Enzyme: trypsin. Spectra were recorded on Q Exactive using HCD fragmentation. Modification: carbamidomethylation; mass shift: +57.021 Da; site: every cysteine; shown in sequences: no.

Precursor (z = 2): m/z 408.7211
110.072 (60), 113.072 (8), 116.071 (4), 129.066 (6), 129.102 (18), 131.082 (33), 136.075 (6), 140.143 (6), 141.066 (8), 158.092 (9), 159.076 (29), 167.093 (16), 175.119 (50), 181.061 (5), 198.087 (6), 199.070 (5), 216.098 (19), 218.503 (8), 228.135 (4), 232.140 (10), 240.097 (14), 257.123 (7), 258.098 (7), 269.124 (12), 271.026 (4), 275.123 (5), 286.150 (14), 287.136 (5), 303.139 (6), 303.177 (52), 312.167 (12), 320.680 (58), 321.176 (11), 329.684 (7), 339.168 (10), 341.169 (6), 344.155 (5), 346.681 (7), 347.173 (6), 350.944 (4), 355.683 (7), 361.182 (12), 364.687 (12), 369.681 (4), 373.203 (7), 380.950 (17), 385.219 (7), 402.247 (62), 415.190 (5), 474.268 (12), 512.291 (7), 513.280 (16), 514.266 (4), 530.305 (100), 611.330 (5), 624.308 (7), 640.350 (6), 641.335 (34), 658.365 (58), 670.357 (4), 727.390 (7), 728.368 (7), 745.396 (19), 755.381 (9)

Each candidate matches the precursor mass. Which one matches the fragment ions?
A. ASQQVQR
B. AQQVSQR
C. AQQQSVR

ASQQVQR (A). b and y ions matched to peaks: 12 for A, 5 for B and 3 for C.

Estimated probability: 99%
Peak annotations: a2 at 131.08, b2-H2O at 141.07, y1-NH3 at 158.09, b2 at 159.08, y1 at 175.12, int SQ-H2O at 198.09, int SQ at 216.10, int QV at 228.14, int QQ at 257.12, b3-H2O at 269.12, y2-NH3 at 286.15, b3 at 287.14, y2 at 303.18, y5-NH3^2 at 321.18, y5^2 at 329.68, int SQQ at 344.16, y6-NH3^2 at 364.69, y6^2 at 373.20, y3-NH3 at 385.22, y3 at 402.25, b4 at 415.19, y4-H2O at 512.29, y4-NH3 at 513.28, b5 at 514.27, y4 at 530.31, b6-H2O at 624.31, y5-NH3 at 641.34, y5 at 658.37, y6-H2O at 727.39, y6-NH3 at 728.37, y6 at 745.40